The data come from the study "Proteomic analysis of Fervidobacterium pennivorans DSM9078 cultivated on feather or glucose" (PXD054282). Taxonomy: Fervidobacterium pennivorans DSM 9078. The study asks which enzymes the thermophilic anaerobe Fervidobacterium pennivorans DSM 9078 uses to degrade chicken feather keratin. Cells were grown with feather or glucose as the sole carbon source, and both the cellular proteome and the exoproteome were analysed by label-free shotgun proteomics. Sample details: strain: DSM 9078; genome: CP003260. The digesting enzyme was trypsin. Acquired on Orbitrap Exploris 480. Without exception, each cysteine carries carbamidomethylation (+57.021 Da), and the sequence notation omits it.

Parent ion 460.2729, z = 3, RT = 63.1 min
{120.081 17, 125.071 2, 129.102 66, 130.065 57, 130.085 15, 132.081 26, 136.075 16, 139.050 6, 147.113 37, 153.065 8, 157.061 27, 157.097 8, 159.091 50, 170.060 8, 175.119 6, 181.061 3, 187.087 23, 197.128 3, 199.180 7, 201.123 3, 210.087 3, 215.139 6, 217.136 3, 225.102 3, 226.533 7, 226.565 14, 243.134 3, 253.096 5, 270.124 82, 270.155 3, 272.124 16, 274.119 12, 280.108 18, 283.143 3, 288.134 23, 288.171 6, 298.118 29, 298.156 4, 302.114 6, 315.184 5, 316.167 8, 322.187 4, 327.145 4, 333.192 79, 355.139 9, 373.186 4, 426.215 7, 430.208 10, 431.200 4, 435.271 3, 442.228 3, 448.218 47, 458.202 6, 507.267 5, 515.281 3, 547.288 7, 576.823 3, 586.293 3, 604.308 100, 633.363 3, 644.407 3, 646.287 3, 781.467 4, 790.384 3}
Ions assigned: 129.102 [y1-H2O], 147.113 [y1], 130.085 [y1-NH3], 199.180 [a2], 781.467 [y6], 633.363 [y10 2+], 644.407 [y5], 576.823 [y9 2+]
Likeliest peptide: ILEIEHLLDRK
Reliability: 0.45
Neutral mass: 1377.797 Da